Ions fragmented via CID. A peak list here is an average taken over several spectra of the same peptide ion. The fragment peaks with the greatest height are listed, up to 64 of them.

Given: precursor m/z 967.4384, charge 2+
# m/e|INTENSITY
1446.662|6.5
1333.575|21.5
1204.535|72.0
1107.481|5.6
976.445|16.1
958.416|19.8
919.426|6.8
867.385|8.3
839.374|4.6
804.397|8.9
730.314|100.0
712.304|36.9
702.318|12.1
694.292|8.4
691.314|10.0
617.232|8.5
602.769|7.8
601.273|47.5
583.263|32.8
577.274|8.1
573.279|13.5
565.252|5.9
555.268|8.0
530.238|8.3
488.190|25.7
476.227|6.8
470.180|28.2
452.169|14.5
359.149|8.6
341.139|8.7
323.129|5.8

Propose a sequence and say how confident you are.
1. EAGTEIEPMGDLNTEAEK - 0.99

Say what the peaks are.
ion	m/z
b4-H2O	341.139
b4	359.149
b5-H2O	470.180
y4	476.227
b5	488.190
a6	573.279
y5	577.274
b6-H2O	583.263
b6	601.273
y11²⁺	602.769
y6	691.314
a7	702.318
b7-H2O	712.304
b7	730.314
y7	804.397
y16²⁺	867.385
y8	919.426
y9	976.445
y10	1107.481
y11	1204.535
y12	1333.575
y13	1446.662

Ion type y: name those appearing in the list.
y4, y5, y6, y7, y8, y9, y10, y11, y12, y13 and y16.

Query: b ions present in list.
b4, b5, b6 and b7.

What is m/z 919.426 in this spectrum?
The peak at m/z 919.426 is the ion y8, which here means the last 8 residues (DLNTEAEK), charge 1+.